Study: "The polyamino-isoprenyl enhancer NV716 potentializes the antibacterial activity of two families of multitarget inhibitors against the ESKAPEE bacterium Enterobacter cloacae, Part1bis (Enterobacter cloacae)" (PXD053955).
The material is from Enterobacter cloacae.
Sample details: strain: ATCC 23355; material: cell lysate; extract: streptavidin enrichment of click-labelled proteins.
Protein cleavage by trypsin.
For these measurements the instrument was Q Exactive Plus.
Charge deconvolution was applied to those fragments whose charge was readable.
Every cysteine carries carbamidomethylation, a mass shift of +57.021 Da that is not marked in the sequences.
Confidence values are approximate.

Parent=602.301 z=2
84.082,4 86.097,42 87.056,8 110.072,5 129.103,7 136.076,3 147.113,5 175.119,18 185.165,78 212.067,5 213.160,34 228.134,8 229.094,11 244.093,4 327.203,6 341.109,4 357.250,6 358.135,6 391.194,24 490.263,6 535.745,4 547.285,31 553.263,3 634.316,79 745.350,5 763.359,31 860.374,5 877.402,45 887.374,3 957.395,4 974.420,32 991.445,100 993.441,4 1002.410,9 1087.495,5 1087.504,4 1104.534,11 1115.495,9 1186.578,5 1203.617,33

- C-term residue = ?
  Arginine, written R.

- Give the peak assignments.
  175.119 y1 +R
391.194 y3 +SE
490.263 y4 +V
547.285 y5 +G
634.316 y6 +S
763.359 y7 +E
877.402 y8 +N
991.445 y9 +N
1104.534 y10 +L
213.160 b2 +VL
327.203 b3 +N
745.350 y7-H2O
860.374 y8-NH3
974.420 y9-NH3
1087.504 y10-NH3
553.263 b5-NH3
185.165 a2
228.134 int(LN)
229.094 int(NN)
244.093 int(NE)
358.135 int(NNE)
86.097 L/I immonium
87.056 N immonium

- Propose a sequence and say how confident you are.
  VLNNESGVSER
Conf.: high
Other contenders: none in contention

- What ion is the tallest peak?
  Ion: y9. m/z: 991.445. Corresponds to the last 9 residues (NNESGVSER), charge 1+.

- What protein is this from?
  HTH-type transcriptional regulator TreR (treR, A0A427KQ54), residues 24 to 34 (not unique: other genes encoding it, 3).

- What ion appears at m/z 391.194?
  At m/z 391.194 the ion is y3, which denotes the last 3 residues (SER), charge 1+.

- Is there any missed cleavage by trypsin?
  None present.